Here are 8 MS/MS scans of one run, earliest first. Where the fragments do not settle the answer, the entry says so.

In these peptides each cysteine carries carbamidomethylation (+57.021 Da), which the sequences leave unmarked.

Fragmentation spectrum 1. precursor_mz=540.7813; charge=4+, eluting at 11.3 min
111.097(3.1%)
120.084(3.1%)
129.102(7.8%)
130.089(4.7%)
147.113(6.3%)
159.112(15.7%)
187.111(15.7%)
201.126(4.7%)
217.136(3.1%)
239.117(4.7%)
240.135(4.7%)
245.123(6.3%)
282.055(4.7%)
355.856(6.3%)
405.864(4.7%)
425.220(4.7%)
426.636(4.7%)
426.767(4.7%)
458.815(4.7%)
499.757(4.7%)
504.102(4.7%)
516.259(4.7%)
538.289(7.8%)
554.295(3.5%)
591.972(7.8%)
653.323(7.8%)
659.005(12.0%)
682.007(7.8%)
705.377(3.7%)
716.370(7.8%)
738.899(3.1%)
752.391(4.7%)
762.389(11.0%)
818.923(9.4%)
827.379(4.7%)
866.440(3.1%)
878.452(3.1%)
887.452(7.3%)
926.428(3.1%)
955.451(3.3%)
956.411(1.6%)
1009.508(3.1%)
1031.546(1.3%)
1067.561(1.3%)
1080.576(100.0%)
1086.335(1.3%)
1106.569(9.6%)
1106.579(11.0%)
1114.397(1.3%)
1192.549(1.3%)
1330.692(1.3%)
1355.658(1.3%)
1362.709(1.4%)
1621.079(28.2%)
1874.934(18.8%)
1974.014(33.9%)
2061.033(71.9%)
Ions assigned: 147.113 -> y1 +K, 538.289 -> y4 +YVE, 653.323 -> y5 +D, 752.391 -> y6 +V, 1009.508 -> y8 +EK, 1106.569 -> y9 +P, 738.899 -> y12 2+ +IEK, 818.923 -> y13 2+ +C, 887.452 -> y14 2+ +H, 591.972 -> y14 3+, 1874.934 -> y15 +T, 1974.014 -> y16 +V, 2061.033 -> y17 +S, 187.111 -> b2 +VS, 926.428 -> b8, 129.102 -> y1-H2O, 130.089 -> y1-NH3, 878.452 -> y14-H2O 2+, 159.112 -> a2, 239.117 -> TH internal
Rank 1: VSVTHCIEKPEKVDYVEK
Certainty: high
Also possible: none found
Precursor error: +1.3 ppm
Share of listed intensity explained: 47%
Observed mass: 2159.096 Da
Order not shown by the fragments: I7-E8, E11-K12, Y15-E17

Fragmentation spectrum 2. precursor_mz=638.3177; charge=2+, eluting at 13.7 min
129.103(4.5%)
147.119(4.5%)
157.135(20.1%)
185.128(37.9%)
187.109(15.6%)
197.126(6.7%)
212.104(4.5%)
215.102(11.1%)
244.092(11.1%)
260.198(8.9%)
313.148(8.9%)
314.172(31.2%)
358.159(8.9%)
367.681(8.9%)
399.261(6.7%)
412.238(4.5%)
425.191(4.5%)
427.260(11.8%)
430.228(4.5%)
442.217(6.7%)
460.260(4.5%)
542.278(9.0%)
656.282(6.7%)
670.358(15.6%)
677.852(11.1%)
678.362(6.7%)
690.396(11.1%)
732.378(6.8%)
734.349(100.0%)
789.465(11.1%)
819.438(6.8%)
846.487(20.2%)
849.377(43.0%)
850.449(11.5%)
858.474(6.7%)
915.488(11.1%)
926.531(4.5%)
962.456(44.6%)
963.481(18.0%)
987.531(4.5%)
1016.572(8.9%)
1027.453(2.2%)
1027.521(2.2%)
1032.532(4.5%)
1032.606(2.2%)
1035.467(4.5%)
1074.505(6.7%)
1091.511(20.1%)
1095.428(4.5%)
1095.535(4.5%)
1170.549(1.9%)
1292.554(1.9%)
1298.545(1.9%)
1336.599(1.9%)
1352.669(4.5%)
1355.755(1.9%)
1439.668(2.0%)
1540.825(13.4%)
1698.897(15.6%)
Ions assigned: 734.349 -> y7, 367.681 -> y7 2+, 849.377 -> y8 +D, 425.191 -> y8 2+, 962.456 -> y9 +L, 1091.511 -> y10 +E, 185.128 -> b2 +AL, 314.172 -> b3 +E, 427.260 -> b4 +L, 542.278 -> b5 +D, 129.103 -> y1-H2O, 157.135 -> a2, 399.261 -> a4, 358.159 -> ELD internal
Rank 1: ALELDPSNAM[Oxidation]AK
Certainty: fairly high
Also possible: none found
Precursor error: +2.5 ppm
Share of listed intensity explained: 52%
Observed mass: 1274.621 Da
Order not shown by the fragments: A1-L2, P6-K12

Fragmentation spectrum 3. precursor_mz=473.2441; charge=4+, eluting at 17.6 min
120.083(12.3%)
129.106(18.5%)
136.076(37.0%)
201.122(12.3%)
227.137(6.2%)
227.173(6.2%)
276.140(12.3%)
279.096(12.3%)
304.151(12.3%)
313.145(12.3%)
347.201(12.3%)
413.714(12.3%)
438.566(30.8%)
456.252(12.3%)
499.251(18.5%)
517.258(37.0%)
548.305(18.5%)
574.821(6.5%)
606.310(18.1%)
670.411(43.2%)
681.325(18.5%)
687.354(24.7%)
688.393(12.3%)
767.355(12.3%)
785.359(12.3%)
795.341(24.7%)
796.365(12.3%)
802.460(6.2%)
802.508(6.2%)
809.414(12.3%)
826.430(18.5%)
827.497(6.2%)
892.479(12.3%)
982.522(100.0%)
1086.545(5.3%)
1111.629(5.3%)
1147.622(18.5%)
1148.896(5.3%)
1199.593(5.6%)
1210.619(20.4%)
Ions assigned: 826.430 -> y6, 413.714 -> y6 2+, 982.522 -> y8 +GV, 548.305 -> y9 2+ +I, 1210.619 -> y10 +D, 687.354 -> y11 2+ +Y, 517.258 -> b5, 795.341 -> b7 +YD, 681.325 -> b12 2+, 809.414 -> y6-NH3, 313.145 -> b3-H2O, 499.251 -> b5-H2O, 767.355 -> a7, 227.173 -> II internal, 279.096 -> YD internal, 136.076 -> Y immonium
Rank 1: SKDSVYDIGVHCQIIR
Certainty: fairly high
Also possible: none found
Precursor error: +0.4 ppm
Share of listed intensity explained: 56%
Observed mass: 1888.947 Da
Order not shown by the fragments: S1-V5, G9-V10, H11-C12, Q13-R16

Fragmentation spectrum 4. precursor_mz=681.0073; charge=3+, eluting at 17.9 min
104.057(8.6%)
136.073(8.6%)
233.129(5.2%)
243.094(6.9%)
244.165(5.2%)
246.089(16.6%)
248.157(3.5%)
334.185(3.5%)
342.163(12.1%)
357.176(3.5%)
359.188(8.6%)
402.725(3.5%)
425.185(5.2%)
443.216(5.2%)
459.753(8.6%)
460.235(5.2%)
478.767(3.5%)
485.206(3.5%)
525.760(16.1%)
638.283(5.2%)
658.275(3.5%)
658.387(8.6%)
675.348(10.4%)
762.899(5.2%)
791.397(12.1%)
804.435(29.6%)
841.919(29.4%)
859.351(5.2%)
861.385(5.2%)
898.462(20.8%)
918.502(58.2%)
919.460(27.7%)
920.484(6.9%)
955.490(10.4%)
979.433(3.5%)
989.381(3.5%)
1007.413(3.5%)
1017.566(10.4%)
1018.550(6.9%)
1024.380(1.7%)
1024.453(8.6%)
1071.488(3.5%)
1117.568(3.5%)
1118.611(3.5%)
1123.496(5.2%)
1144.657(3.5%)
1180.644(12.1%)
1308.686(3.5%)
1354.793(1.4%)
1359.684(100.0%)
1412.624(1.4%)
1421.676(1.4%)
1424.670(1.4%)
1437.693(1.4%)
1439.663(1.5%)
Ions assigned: 244.165 -> y2 +PK, 658.387 -> y6, 918.502 -> y8 +PY, 459.753 -> y8 2+, 1017.566 -> y9 +V, 1180.644 -> y10 +Y, 1308.686 -> y12 +GA, 762.899 -> y14 2+ +SE, 791.397 -> y15 2+ +G, 841.919 -> y16 2+ +T, 898.462 -> y17 2+ +L, 955.490 -> y18 2+ +N, 246.089 -> b2 +MN, 861.385 -> b9, 1024.453 -> b10 +Y, 1123.496 -> b11 +V, 804.435 -> y7-NH3, 1007.413 -> b10-NH3, 675.348 -> PYNTAK internal, 136.073 -> Y immonium
Rank 1: MNLTGSEGAYVPYNTAKPK
Certainty: high
Also possible: none found
Precursor error: +0.7 ppm
Share of listed intensity explained: 49%
Observed mass: 2040.000 Da
Order not shown by the fragments: S6-E7, G8-A9, P12-Y13, N14-K17, P18-K19

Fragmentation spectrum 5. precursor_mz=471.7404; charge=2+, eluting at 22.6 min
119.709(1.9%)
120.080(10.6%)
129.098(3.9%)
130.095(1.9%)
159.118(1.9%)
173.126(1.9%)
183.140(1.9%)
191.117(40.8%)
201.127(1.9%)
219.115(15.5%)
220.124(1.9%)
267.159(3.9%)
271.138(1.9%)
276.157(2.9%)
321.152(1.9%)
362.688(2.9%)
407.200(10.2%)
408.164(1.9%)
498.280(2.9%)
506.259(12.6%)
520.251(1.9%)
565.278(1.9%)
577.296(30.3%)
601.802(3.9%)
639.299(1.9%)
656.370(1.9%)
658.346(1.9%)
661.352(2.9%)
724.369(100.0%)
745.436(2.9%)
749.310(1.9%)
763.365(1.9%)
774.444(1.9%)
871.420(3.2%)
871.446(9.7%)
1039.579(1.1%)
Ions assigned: 276.157 -> y2 +EK, 407.200 -> y3 +M, 506.259 -> y4 +V, 577.296 -> y5 +A, 724.369 -> y6 +F, 362.688 -> y6 2+, 871.446 -> y7 +F, 219.115 -> b2 +AF, 191.117 -> a2, 120.080 -> F immonium
Rank 1: AFFAVMEK
Certainty: high
Also possible: none found
Precursor error: -1.9 ppm
Share of listed intensity explained: 80%
Observed mass: 941.466 Da
Order not shown by the fragments: E7-K8

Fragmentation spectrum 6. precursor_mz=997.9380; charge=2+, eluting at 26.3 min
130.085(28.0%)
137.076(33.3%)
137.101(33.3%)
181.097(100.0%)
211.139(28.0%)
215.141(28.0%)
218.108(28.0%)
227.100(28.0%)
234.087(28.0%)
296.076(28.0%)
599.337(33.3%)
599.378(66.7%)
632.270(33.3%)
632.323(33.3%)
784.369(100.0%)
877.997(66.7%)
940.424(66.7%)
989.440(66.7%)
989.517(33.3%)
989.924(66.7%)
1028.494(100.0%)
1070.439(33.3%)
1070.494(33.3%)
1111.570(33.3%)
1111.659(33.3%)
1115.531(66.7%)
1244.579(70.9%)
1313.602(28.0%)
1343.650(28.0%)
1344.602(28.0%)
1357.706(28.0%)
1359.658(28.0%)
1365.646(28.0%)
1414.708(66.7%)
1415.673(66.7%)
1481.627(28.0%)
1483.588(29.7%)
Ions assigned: 784.369 -> y6, 1028.494 -> y8 +ML, 1115.531 -> y9 +S, 1244.579 -> y10 +E, 1343.650 -> y11 +V, 940.424 -> y16 2+, 989.440 -> precursor-NH3 2+
Rank 1: DFGCTAVESMLTHNQER
Certainty: fairly high
Also possible: none found
Precursor error: -0.4 ppm
Share of listed intensity explained: 30%
Observed mass: 1993.861 Da
Order not shown by the fragments: F2-A6, M10-L11, T12-R17

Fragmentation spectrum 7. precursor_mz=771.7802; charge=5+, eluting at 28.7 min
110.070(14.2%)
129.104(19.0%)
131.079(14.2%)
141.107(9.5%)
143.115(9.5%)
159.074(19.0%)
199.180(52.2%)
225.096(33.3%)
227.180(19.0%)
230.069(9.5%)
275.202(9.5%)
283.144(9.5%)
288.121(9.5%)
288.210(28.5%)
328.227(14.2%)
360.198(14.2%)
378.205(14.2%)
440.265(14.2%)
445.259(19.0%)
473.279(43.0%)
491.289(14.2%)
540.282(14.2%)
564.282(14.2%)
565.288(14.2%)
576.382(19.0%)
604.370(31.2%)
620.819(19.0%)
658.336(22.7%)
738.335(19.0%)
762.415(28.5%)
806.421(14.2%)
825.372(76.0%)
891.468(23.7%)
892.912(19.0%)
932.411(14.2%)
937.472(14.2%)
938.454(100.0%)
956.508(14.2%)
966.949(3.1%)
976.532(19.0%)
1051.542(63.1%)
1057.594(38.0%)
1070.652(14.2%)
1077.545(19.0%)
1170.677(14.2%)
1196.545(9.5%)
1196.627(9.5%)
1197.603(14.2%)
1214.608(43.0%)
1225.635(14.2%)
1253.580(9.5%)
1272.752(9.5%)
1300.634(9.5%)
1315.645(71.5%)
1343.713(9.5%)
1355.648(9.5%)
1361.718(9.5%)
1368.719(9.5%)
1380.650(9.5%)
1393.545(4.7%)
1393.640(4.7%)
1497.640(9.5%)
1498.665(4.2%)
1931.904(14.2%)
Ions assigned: 540.282 -> y4, 891.468 -> y7 +THI, 1077.545 -> y8 +W, 620.819 -> y9 2+ +Y, 1355.648 -> y10 +D, 892.912 -> y15 2+, 1931.904 -> y16 +F, 225.096 -> b2 +SH, 1380.650 -> b26-H2O 2+, 110.070 -> H immonium
Rank 1: SHTAVINDLSHSVPSQHLFGSVADDYWTHIHDLR
Certainty: low
Also possible: none found
Observed mass: 3853.865 Da

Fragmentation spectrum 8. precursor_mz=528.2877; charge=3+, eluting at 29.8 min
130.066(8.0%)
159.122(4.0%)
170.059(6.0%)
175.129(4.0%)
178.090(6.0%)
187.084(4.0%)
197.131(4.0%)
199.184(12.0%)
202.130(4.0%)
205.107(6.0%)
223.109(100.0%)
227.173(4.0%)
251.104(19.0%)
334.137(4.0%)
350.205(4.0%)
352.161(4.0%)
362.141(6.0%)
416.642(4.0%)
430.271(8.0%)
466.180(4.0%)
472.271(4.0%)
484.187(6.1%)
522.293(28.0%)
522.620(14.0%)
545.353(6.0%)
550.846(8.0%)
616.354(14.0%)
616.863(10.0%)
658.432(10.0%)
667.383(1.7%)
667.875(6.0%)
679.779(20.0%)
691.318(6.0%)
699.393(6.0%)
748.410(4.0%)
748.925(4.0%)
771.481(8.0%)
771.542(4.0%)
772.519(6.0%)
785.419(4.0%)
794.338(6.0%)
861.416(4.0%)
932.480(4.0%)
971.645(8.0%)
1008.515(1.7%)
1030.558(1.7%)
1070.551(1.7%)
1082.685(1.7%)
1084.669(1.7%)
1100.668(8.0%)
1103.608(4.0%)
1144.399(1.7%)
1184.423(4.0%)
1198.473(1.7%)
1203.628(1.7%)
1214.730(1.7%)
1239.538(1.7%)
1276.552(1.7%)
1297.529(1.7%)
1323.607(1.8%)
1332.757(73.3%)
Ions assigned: 658.432 -> y5, 1100.668 -> y9, 550.846 -> y9 2+, 616.354 -> y10 2+ +M, 1332.757 -> y11 +T, 748.410 -> y12 2+ +Y, 251.104 -> b2 +SY, 334.137 -> b3-H2O, 794.338 -> b7-H2O, 223.109 -> a2, 522.293 -> precursor-H2O 3+, 522.620 -> precursor-NH3 3+, 362.141 -> TME internal
Rank 1: SYTMETVLLELRK
Certainty: fairly high
Also possible: none found
Precursor error: -1.5 ppm
Share of listed intensity explained: 57%
Observed mass: 1581.841 Da
Order not shown by the fragments: E5-L8, L9-K13

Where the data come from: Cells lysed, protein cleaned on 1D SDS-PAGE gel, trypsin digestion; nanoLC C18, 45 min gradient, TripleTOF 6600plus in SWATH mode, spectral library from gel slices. Digest: trypsin. Instrument | TripleTOF 6600+.